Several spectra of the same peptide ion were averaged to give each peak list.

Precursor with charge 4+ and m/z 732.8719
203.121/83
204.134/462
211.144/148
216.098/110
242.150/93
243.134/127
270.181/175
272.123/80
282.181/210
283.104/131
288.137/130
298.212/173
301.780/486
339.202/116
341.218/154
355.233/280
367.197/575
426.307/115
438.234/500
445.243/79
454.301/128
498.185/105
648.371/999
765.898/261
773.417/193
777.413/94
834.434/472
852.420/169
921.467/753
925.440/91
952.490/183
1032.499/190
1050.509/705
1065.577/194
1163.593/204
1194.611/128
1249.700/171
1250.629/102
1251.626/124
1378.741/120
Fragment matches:
204.13: y_2
367.20: y_3
438.23: y_4
648.37: y_6
777.41: y_7
834.43: y_8
921.47: y_9
1050.51: y_10
1163.59: y_11
1250.63: y_12
298.21: b_3
355.23: b_4
454.30: b_5
1249.70: b_12
1378.74: b_13
1032.50: y_10-H2O
426.31: a_5
211.14: internal PL
243.13: internal LE
270.18: internal IGV
282.18: internal PLA
288.14: internal GVM
445.24: internal PLAY
1251.63: y_12 13C
Ranking:
1. AIIGVMVESHLVEGNQ(deam)SLESGEPLAYGK | 65%
2. AIIGVMVESHLVEGN(deam)QSLESGEPLAYGK | 30%
The fragments leave the site open.
Species: Escherichia coli

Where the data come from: Sample source (organism): Escherichia coli. Fragmentation = HCD.